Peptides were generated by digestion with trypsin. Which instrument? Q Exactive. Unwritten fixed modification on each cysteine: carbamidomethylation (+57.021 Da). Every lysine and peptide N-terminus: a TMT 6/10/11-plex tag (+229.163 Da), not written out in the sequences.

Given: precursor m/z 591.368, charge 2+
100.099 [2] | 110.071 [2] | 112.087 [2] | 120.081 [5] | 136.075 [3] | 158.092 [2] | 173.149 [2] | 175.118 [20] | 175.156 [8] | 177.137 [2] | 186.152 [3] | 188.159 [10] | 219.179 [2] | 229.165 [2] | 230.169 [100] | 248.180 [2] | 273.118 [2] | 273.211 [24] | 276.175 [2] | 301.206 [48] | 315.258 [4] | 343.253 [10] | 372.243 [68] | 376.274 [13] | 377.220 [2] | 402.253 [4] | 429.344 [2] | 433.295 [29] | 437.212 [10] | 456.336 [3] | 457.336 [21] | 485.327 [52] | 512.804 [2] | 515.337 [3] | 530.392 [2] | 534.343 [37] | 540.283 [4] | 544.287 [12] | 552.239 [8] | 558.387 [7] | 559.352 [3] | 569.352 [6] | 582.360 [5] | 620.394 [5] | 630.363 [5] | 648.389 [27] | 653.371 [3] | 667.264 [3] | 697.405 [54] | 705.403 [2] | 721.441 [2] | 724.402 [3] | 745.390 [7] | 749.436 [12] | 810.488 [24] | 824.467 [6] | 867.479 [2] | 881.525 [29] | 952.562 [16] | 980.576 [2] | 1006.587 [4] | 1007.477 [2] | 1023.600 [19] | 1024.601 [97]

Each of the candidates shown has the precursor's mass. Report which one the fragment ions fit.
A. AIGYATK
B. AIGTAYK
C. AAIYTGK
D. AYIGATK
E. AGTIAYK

C fits best. Compare the matched b and y ions: 4 for A, 3 for B, 11 for C, 4 for D and 3 for E.

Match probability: 99%
Fragment annotation: 136.08 = imm. Y, 230.17 = cleaved tag, 273.21 = a1, 301.21 = b1, 372.24 = b2, 376.27 = y1, 433.30 = y2, 457.34 = a3, 485.33 = b3, 534.34 = y3, 582.36 = precursor-H2O 2+, 620.39 = a4, 648.39 = b4, 697.41 = y4, 721.44 = a5, 749.44 = b5, 810.49 = y5, 881.53 = y6